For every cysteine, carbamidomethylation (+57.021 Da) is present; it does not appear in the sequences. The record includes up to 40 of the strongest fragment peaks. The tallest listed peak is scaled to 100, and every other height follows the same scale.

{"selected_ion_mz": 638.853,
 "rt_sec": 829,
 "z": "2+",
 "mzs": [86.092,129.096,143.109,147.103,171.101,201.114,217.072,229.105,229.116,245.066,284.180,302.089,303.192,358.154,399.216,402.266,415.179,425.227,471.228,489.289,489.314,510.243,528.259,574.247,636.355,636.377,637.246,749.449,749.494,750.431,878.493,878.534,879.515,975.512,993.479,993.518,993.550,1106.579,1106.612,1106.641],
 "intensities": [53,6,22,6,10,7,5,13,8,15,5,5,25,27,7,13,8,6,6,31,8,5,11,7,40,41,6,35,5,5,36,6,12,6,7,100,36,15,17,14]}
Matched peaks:
402.27 → y_4
636.38 → y_6 +FS
749.45 → y_7 +I
878.49 → y_8 +E
993.52 → y_9 +D
1106.61 → y_10 +I
399.22 → b_4
528.26 → b_5 +E
975.51 → y_9-H2O
510.24 → b_5-H2O
Suggested sequence: GLIDEIFSVGVK, probability 0.99
Molecular formula: C59H97N13O18 | Theoretical neutral mass: 1275.7075 Da | Backbone bonds with an ion: 6 of 11 | Neutral mass: 1275.691 Da

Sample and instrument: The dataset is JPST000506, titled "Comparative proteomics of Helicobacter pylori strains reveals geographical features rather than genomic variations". The sample was digested using trypsin.